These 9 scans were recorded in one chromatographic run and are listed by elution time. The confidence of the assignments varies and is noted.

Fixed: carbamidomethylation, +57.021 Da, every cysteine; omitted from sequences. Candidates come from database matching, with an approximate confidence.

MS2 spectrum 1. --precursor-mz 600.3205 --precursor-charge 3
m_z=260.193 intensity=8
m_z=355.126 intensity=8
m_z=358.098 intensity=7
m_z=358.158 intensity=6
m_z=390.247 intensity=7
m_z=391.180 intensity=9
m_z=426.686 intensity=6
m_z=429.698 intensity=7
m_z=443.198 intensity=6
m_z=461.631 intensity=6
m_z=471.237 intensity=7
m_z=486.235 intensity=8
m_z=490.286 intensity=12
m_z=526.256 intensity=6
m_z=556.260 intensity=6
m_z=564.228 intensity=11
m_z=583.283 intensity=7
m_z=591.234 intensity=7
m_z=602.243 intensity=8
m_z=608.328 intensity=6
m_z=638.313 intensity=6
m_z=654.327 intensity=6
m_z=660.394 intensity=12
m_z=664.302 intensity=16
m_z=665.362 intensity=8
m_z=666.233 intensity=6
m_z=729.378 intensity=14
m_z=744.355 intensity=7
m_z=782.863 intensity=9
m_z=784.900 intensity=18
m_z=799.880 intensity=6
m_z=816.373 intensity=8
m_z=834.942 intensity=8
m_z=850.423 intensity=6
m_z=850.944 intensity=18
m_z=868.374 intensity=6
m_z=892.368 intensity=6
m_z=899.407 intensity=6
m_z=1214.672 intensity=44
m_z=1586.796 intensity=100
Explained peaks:
260.193 y2
471.237 b4
490.286 y4
660.394 y6
729.378 y13^2
784.900 y14-H2O^2
1214.672 y11
1586.796 y14
Ranking:
1. VIEENPDDKVAVTELK (0.90)
Calculated mass: 1797.9360 Da; Explained intensity: 47%; Backbone bonds with an ion: 7 of 15; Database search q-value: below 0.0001; Order taken from the database: V1-I2, P6-V10, A11-V12, T13-E14, L15-K16

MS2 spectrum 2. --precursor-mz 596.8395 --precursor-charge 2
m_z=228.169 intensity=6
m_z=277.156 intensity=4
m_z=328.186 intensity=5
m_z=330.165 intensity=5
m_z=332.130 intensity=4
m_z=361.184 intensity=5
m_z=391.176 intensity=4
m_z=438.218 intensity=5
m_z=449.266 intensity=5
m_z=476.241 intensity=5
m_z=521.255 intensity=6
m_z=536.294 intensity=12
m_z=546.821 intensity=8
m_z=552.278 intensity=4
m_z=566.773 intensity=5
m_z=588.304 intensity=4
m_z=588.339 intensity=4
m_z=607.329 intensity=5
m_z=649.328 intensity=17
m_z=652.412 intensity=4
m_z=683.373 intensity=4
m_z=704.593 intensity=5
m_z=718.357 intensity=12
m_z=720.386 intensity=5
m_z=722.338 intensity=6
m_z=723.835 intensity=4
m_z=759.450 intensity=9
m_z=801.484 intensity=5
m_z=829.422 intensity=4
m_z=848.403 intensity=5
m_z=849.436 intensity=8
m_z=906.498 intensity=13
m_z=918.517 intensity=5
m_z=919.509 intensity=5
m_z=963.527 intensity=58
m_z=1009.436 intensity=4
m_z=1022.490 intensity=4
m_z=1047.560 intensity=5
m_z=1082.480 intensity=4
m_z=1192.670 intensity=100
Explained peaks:
228.169 y2-H2O
328.186 int VEV
391.176 int GFW
759.450 y6
906.498 y7
963.527 y8
1192.670 prec
Ranking:
1. TKGFWVEVVK (0.90)
Calculated mass: 1191.6652 Da; Explained intensity: 51%; Backbone bonds with an ion: 3 of 9; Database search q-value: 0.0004; Order taken from the database: T1-K2, W5-K10

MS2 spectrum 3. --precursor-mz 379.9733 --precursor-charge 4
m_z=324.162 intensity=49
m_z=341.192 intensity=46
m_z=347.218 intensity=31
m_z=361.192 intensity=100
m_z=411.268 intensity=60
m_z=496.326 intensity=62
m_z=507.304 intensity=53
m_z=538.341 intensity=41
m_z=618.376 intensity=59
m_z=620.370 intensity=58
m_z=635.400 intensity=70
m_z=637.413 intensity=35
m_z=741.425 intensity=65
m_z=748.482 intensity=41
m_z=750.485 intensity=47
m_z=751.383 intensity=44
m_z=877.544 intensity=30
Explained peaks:
507.304 y8^2
538.341 y4
618.376 y5-NH3
635.400 y5
748.482 y6
751.383 b7-H2O
Ranking:
1. FGISVHQIPHILR (0.90)
Calculated mass: 1515.8674 Da; Explained intensity: 35%; Backbone bonds with an ion: 4 of 12; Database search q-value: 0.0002; Order taken from the database: F1-V5, H6-Q7, H10-R13

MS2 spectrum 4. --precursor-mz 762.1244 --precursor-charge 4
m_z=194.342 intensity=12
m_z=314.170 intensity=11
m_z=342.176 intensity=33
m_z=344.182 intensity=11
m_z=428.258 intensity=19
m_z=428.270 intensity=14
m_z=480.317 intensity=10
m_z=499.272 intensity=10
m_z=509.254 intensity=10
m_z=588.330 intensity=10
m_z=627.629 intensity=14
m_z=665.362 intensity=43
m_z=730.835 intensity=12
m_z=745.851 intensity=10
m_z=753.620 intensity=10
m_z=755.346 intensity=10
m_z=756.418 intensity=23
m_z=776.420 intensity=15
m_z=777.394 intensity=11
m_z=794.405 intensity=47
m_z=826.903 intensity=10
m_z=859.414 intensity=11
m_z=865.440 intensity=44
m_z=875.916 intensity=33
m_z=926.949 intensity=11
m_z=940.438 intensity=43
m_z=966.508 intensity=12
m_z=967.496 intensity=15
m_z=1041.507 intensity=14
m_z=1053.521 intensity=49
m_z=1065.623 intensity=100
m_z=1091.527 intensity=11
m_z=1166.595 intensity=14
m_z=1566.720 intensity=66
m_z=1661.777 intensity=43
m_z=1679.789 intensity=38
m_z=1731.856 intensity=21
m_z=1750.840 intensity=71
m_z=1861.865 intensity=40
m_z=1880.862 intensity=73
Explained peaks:
314.170 int IAE
665.362 y5
794.405 y6
865.440 y7
875.916 b16^2
940.438 b17^2
966.508 y8
1053.521 y9
1091.527 y19^2
1166.595 y10
1566.720 b14
1661.777 b15-H2O
1679.789 b15
1750.840 b16
1861.865 b17-H2O
Ranking:
1. EGLVLTNHHCGYNAIAELSTAEQNYLK (0.90)
Calculated mass: 3044.4662 Da; Explained intensity: 54%; Backbone bonds with an ion: 10 of 26; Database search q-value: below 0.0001; Order taken from the database: E1-H8, H9-A14, Q23-K27

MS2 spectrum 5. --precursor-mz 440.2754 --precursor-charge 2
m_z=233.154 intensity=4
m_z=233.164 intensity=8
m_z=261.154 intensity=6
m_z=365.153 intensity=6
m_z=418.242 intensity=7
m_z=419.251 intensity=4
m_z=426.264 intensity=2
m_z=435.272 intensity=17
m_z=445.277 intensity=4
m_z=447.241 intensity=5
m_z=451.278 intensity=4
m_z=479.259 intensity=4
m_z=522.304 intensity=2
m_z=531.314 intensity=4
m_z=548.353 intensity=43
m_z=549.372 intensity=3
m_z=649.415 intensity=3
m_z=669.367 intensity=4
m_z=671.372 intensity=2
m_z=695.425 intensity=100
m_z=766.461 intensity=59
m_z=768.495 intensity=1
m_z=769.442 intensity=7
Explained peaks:
418.242 y3-NH3
435.272 y3
445.277 b4
548.353 y4
695.425 y5
766.461 y6
Ranking:
1. IAFLFIR (0.99)
Calculated mass: 878.5378 Da; Explained intensity: 77%; Backbone bonds with an ion: 4 of 6; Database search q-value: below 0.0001; Order taken from the database: F5-R7

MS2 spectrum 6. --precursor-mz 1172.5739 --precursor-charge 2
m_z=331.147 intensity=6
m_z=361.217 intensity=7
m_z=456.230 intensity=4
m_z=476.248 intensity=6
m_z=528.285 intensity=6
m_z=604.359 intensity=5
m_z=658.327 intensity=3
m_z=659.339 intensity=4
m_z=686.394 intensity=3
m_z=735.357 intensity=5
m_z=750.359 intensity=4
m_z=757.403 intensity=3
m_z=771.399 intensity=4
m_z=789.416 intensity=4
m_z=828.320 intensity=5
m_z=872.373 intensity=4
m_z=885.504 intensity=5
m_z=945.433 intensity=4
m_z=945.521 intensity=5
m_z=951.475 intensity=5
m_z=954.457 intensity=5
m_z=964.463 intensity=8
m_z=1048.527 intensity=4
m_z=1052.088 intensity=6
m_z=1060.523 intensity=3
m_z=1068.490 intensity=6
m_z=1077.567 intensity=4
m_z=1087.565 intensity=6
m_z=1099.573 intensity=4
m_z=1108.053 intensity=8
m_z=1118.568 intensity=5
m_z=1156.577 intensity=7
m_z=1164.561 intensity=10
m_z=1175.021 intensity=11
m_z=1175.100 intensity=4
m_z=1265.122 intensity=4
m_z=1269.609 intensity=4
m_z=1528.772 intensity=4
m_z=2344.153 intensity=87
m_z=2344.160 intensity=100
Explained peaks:
361.217 y3
658.327 b6
945.433 b9-H2O
951.475 y8
1048.527 y9-H2O
1528.772 y13
2344.153 prec
Ranking:
1. VMAQLDGTFLTTDTFENVSVR (0.60)

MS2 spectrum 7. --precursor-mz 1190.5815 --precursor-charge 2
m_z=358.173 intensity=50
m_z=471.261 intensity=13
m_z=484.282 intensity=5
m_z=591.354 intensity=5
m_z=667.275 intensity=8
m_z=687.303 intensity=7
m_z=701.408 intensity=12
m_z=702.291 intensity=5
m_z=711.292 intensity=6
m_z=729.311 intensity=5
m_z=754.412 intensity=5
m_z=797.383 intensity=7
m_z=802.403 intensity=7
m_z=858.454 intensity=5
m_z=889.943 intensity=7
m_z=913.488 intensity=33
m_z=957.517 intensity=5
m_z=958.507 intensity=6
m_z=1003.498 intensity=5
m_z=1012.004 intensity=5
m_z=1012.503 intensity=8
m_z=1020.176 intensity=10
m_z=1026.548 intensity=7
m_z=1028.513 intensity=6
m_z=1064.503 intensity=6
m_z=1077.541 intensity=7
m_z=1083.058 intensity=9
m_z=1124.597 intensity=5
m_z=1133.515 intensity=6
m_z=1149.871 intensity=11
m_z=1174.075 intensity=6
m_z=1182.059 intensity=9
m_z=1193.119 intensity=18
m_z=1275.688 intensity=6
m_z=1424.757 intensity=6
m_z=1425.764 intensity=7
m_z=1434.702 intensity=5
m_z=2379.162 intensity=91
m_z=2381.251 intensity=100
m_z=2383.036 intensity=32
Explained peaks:
358.173 y3
471.261 y4
591.354 b5
754.412 b6
889.943 b15^2
1003.498 b17-NH3^2
1012.004 b17^2
1012.503 b17^2 M+1
1182.059 prec-NH3^2
Ranking:
1. SKYVIYFNDLDGSYLMIPNQ (0.90)
Calculated mass: 2379.1457 Da; Explained intensity: 19%; Backbone bonds with an ion: 5 of 19; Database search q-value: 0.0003; Order taken from the database: S1-I5, F7-L15, P18-Q20

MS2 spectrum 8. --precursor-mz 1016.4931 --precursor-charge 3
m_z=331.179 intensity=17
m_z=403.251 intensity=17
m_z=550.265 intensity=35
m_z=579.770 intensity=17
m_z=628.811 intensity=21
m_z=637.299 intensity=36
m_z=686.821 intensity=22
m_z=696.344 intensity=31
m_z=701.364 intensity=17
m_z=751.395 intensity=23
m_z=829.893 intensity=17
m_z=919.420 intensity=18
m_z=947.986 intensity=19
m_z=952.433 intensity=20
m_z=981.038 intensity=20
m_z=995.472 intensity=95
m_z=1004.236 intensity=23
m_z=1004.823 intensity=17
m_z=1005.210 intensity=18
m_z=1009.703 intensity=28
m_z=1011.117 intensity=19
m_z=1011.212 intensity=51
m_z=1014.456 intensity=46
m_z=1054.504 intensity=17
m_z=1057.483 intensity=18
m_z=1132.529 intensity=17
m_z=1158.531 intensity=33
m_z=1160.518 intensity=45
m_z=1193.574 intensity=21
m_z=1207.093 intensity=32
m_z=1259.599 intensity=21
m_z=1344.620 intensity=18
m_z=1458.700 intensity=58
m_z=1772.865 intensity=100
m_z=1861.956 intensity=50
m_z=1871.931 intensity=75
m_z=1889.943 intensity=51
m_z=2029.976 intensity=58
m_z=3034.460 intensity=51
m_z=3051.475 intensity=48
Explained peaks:
550.265 y5
579.770 y11^2
637.299 y6
686.821 b13-NH3^2
701.364 b6
829.893 y16^2
919.420 b8
995.472 y10
1158.531 y11
1344.620 y13
1458.700 y14
1772.865 b17-H2O
1861.956 a18
1871.931 b18-H2O
1889.943 b18
Ranking:
1. LKEQMASMTANIASLNSVYGGMLSAMSNK (0.90)
Calculated mass: 3046.4596 Da; Explained intensity: 48%; Backbone bonds with an ion: 9 of 28; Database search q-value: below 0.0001; Order taken from the database: L1-A6, S7-M8, T9-A13, S14-L15, S17-V18, G20-L23, A25-K29

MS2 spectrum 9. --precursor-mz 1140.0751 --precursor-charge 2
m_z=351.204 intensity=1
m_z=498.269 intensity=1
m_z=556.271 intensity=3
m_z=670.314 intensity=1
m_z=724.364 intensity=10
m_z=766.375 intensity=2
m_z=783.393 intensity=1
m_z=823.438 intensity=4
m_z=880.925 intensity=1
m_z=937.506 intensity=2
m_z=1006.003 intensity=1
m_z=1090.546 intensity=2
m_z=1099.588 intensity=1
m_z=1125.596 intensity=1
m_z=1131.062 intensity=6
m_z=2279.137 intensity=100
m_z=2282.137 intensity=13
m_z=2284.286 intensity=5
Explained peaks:
498.269 y4
556.271 b6
670.314 b7
724.364 y6
766.375 b8-NH3
783.393 b8
823.438 y7
1099.588 y9
1131.062 prec-H2O^2
2279.137 prec
Ranking:
1. TPANTANLSFYYLVPEGFFK (0.90)
Calculated mass: 2278.1310 Da; Explained intensity: 83%; Backbone bonds with an ion: 7 of 19; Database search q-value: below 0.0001; Order taken from the database: T1-A6, S9-Y11, Y12-L13, P15-E16, G17-K20

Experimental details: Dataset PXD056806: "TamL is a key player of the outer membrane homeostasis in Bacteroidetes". The material is from Flavobacterium johnsoniae. The sample: medium: CYE medium. Protease used: trypsin. The peptides were measured on timsTOF Pro.